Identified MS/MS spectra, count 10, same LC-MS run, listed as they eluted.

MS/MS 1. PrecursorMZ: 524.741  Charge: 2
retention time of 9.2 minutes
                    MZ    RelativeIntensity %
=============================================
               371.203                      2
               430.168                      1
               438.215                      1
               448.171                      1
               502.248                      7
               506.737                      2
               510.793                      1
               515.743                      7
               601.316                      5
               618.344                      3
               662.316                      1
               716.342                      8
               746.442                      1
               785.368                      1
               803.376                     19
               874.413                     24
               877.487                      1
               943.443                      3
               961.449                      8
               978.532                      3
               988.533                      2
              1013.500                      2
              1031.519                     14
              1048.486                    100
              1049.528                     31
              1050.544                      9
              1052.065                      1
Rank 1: SSASDVMSHK
Confidence in the match: 99%
Other contenders: nothing close
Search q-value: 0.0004
Residues the ladder does not order: S8-K10
Labelled peaks: 371.20 is y3, 448.17 is b5, 502.25 is y4, 515.74 is precursor-H2O^2, 601.32 is y5, 716.34 is y6, 785.37 is y7-H2O, 803.38 is y7, 874.41 is y8, 943.44 is y9-H2O, 961.45 is y9, 1048.49 is precursor

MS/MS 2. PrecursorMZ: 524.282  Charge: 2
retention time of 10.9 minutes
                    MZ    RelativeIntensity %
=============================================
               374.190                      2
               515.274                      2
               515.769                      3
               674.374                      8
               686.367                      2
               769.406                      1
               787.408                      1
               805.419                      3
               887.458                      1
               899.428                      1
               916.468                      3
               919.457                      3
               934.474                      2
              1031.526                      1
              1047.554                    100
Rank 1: KNMPSKTEL
Confidence in the match: 99%
Other contenders: nothing close
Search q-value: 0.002
Residues the ladder does not order: P4-K6
Labelled peaks: 374.19 is b3, 515.27 is precursor-H2O^2, 515.77 is precursor-NH3^2, 674.37 is y6, 686.37 is b6, 769.41 is b7-H2O, 787.41 is b7, 805.42 is y7, 899.43 is b8-NH3, 916.47 is b8, 919.46 is y8, 1047.55 is precursor

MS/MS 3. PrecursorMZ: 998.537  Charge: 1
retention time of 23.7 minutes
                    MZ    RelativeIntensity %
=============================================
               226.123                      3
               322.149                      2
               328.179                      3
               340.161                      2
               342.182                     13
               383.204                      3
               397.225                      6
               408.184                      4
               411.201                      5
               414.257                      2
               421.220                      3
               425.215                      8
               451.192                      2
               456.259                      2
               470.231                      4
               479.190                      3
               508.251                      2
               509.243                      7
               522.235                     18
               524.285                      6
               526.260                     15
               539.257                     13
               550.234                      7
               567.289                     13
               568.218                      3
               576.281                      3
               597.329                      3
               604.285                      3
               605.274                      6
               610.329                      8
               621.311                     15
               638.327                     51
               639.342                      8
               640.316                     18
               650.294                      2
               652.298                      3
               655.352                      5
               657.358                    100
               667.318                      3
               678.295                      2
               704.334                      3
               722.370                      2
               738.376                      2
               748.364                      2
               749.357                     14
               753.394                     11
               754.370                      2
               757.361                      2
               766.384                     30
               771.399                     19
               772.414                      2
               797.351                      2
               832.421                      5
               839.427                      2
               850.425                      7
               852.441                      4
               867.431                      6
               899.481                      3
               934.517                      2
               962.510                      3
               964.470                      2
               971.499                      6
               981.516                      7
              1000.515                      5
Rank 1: VQNPQAQTI
Confidence in the match: 99%
Other contenders: nothing close
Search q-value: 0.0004
Residues the ladder does not order: V1-Q2, P4-Q5
Labelled peaks: 226.12 is internal PQ, 340.16 is internal QNP, 342.18 is b3, 411.20 is internal NPQA, 421.22 is b4-H2O, 425.22 is internal PQAQ, 526.26 is internal PQAQT, 567.29 is b5, 610.33 is a6, 638.33 is b6, 639.34 is y6-H2O, 657.36 is y6, 749.36 is b7-NH3, 753.39 is y7-H2O, 754.37 is y7-NH3, 766.38 is b7, 771.40 is y7, 772.41 is y7 M+1, 839.43 is a8, 867.43 is b8

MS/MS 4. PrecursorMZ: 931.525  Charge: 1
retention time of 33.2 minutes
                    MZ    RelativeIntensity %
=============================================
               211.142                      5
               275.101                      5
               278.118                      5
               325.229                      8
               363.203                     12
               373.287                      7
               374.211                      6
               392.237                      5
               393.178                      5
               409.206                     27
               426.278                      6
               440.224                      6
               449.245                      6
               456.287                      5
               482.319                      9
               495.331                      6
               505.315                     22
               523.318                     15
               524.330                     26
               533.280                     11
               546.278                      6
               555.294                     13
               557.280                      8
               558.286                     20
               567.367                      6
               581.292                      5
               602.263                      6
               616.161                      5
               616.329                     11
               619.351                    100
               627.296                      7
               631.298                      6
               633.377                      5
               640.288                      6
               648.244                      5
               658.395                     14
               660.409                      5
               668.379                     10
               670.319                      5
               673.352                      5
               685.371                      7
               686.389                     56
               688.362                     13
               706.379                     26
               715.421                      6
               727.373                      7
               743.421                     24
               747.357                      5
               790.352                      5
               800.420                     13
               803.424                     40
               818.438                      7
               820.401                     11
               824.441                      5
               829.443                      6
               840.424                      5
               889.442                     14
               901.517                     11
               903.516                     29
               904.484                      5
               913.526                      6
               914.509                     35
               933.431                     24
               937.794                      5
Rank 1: KPSPIYGGL
Confidence in the match: 99%
Other contenders: nothing close
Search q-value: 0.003
Residues the ladder does not order: P4-I5
Labelled peaks: 211.14 is internal PI, 278.12 is internal YGG, 374.21 is internal PIY, 392.24 is b4-H2O, 409.21 is y4, 495.33 is a5, 505.32 is b5-H2O, 523.32 is b5, 558.29 is internal PSPIY, 619.35 is y6, 658.40 is a6, 668.38 is b6-H2O, 686.39 is b6, 688.36 is y7-H2O, 706.38 is y7, 715.42 is a7, 743.42 is b7, 800.42 is b8, 803.42 is y8, 913.53 is precursor-H2O, 914.51 is precursor-NH3

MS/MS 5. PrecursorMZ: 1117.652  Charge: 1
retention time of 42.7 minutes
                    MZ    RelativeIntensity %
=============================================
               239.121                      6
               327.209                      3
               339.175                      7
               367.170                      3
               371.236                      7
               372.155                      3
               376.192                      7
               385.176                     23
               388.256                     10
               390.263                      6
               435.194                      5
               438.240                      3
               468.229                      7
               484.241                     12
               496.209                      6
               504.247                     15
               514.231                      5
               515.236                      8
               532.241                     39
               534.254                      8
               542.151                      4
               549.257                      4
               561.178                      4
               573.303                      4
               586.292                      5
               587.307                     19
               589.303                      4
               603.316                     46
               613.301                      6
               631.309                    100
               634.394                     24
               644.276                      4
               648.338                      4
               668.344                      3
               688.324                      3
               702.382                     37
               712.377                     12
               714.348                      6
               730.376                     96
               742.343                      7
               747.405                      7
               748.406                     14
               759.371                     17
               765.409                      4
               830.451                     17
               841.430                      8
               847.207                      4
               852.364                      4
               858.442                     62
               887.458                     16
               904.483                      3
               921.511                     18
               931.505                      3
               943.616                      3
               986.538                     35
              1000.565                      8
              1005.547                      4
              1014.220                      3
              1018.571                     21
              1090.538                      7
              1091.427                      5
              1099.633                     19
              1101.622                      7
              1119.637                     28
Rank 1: VPGTEFVQKL
Confidence in the match: 90%
Other contenders: nothing close
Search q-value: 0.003
Residues the ladder does not order: G3-E5
Labelled peaks: 376.19 is internal EFV, 385.18 is internal PGTE, 388.26 is y3, 435.19 is internal GTEF, 484.24 is b5, 504.25 is internal EFVQ, 532.24 is internal PGTEF, 603.32 is a6, 613.30 is b6-H2O, 631.31 is b6, 634.39 is y5, 702.38 is a7, 712.38 is b7-H2O, 730.38 is b7, 830.45 is a8, 841.43 is b8-NH3, 858.44 is b8, 904.48 is y8-NH3, 921.51 is y8, 986.54 is b9, 1000.57 is y9-H2O, 1018.57 is y9, 1099.63 is precursor-H2O

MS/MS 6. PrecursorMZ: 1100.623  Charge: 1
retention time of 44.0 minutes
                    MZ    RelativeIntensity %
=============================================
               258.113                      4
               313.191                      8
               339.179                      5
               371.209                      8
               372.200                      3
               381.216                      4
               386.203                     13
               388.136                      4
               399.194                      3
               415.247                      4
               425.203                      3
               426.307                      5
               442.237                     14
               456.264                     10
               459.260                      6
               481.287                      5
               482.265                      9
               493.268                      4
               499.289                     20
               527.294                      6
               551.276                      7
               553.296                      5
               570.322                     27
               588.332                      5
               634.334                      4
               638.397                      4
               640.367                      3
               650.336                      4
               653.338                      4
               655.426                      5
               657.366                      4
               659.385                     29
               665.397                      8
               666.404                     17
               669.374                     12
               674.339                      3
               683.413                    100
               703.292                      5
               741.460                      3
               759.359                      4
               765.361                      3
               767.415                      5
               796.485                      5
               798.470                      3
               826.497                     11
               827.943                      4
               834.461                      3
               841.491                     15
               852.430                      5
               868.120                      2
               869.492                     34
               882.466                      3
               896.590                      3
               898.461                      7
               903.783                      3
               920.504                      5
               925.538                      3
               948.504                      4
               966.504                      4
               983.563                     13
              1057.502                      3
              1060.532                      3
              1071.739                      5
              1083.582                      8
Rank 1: ALQEKLWNV
Confidence in the match: 99%
Other contenders: nothing close
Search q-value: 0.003
Residues the ladder does not order: A1-Q3
Labelled peaks: 258.11 is internal QE, 313.19 is b3, 386.20 is internal QEK, 425.20 is b4-NH3, 442.24 is b4, 499.29 is internal LQEK, 553.30 is b5-NH3, 570.32 is b5, 655.43 is a6, 659.39 is y5, 665.40 is b6-H2O, 666.40 is b6-NH3, 683.41 is b6, 841.49 is a7, 852.43 is b7-NH3, 869.49 is b7, 898.46 is y7-H2O, 966.50 is b8-NH3, 983.56 is b8, 1083.58 is precursor-NH3

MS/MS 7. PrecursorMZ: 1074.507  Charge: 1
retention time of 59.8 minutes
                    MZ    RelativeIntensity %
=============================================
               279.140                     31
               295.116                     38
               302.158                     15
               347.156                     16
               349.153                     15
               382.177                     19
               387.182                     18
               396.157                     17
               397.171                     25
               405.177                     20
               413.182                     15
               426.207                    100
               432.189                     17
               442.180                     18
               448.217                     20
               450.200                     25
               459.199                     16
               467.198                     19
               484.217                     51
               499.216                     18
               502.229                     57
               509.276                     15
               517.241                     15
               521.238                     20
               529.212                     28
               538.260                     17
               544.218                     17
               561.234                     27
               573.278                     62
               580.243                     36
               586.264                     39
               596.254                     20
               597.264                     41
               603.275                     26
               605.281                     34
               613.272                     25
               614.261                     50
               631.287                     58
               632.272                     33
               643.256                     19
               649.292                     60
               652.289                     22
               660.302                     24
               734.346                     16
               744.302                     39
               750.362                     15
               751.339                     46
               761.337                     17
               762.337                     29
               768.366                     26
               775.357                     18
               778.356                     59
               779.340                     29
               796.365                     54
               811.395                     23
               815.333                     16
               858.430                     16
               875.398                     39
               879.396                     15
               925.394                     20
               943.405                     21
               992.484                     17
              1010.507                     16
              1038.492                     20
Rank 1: AQTNSFFM[Oxidation]L
Confidence in the match: 99%
Other contenders: nothing close
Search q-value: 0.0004
Residues the ladder does not order: A1-Q2, T3-N4
Labelled peaks: 279.14 is y2, 349.15 is internal NSF, 382.18 is internal SFF, 426.21 is y3, 442.18 is internal FFM[Oxidation], 450.20 is internal TNSF, 484.22 is b5-H2O, 502.23 is b5, 509.28 is y4-CH4SO, 529.21 is internal SFFM[Oxidation], 573.28 is y4, 631.29 is b6-H2O, 632.27 is b6-NH3, 649.29 is b6, 660.30 is y5, 768.37 is a7, 778.36 is b7-H2O, 779.34 is b7-NH3, 796.37 is b7, 811.40 is y7-CH4SO, 875.40 is y7, 879.40 is b8-CH4SO, 925.39 is b8-H2O, 943.41 is b8, 1010.51 is precursor-CH4SO

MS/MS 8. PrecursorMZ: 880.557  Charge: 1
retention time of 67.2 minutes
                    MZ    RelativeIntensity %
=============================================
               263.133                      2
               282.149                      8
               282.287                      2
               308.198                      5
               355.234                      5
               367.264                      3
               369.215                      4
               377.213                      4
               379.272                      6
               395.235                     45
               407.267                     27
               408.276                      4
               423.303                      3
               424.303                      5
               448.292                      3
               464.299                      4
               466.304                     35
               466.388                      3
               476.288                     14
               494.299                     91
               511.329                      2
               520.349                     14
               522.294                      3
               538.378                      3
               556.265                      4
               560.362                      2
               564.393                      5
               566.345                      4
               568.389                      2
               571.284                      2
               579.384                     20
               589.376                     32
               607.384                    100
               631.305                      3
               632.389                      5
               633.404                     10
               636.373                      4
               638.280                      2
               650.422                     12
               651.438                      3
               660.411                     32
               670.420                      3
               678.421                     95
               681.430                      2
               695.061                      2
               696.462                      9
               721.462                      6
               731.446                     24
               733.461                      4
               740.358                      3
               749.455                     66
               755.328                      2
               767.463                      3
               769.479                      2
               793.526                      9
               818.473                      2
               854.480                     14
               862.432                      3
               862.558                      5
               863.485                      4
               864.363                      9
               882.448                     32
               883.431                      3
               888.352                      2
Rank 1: SPPLVLAAL
Confidence in the match: 99%
Other contenders: nothing close
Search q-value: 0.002
Residues the ladder does not order: none
Labelled peaks: 282.15 is b3, 308.20 is internal PPL, 355.23 is internal VLAA, 377.21 is b4-H2O, 395.24 is b4, 407.27 is internal PPLV, 408.28 is internal PPLV M+1, 423.30 is internal PLVL, 466.30 is a5, 476.29 is b5-H2O, 494.30 is b5, 520.35 is internal PPLVL, 579.38 is a6, 589.38 is b6-H2O, 607.38 is b6, 650.42 is a7, 660.41 is b7-H2O, 678.42 is b7, 696.46 is y7, 721.46 is a8, 731.45 is b8-H2O, 749.46 is b8, 793.53 is y8, 862.56 is precursor-H2O

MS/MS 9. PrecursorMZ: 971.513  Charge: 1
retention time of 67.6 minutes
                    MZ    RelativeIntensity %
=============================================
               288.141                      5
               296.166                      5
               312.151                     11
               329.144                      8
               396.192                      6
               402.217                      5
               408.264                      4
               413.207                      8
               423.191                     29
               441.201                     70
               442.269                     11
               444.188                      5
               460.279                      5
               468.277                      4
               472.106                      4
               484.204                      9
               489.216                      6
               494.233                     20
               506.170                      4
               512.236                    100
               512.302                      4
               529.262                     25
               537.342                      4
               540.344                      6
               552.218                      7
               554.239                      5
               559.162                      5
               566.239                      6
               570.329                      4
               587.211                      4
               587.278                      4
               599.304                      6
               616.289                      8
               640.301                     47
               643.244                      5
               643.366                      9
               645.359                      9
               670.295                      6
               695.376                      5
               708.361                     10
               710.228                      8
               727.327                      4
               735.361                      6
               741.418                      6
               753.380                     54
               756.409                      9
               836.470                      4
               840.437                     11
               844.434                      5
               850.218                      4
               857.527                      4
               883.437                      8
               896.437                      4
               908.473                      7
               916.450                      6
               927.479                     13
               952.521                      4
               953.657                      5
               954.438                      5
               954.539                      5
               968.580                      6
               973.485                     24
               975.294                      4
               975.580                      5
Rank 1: [Gln->pyro-Glu]-QLSEAQLSL
Confidence in the match: 99%
Other contenders: nothing close
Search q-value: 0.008
Residues the ladder does not order: Q1-S3, S8-L9
Labelled peaks: 312.15 is b3, 329.14 is internal EAQ, 413.21 is a4, 423.19 is b4-H2O, 441.20 is b4, 442.27 is y4-H2O, 460.28 is y4, 494.23 is b5-H2O, 512.24 is b5, 640.30 is b6, 735.36 is b7-H2O, 753.38 is b7

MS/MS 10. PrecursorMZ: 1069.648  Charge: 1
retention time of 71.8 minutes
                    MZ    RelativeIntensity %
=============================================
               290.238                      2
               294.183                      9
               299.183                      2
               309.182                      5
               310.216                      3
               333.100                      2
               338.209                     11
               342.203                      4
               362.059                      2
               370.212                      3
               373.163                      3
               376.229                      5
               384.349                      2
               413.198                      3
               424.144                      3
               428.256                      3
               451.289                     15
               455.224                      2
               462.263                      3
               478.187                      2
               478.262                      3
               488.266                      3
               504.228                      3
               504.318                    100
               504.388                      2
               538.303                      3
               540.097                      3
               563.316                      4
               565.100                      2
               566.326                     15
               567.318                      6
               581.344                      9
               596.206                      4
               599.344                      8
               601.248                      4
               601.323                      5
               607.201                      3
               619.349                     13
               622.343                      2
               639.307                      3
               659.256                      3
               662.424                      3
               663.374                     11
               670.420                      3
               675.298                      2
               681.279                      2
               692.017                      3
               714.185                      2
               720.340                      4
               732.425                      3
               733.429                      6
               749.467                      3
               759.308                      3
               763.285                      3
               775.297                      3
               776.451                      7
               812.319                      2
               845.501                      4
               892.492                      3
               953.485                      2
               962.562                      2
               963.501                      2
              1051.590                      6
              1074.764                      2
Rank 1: [Gln->pyro-Glu]-QLILDPIFK
Confidence in the match: 99%
Other contenders: nothing close
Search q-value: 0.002
Residues the ladder does not order: Q1-L2, F8-K9
Labelled peaks: 294.18 is y2, 310.22 is a3, 338.21 is b3, 342.20 is internal ILD, 451.29 is b4, 504.32 is y4, 566.33 is b5, 601.32 is y5-H2O, 619.35 is y5, 663.37 is b6, 732.43 is y6, 776.45 is b7, 845.50 is y7, 1051.59 is precursor-H2O

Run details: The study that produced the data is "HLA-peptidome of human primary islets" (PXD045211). The sample derives from Homo sapiens. The study asks how interferon-alpha changes the HLA class I peptide repertoire presented by pancreatic beta cells, relevant to type 1 diabetes. This dataset holds the validation arm: HLA-I-bound peptides eluted from untreated primary human islet preparations from two non-diabetic donors, each injected twice. Conditions of this sample: material: pancreatic islets; clinical group: non-diabetic donor; treatment: none (untreated); extract: HLA class I-bound peptides (W6/32 immunoprecipitation). Digestion: none; peptides measured without protease treatment. The mass spectrometer used for acquisition was timsTOF SCP.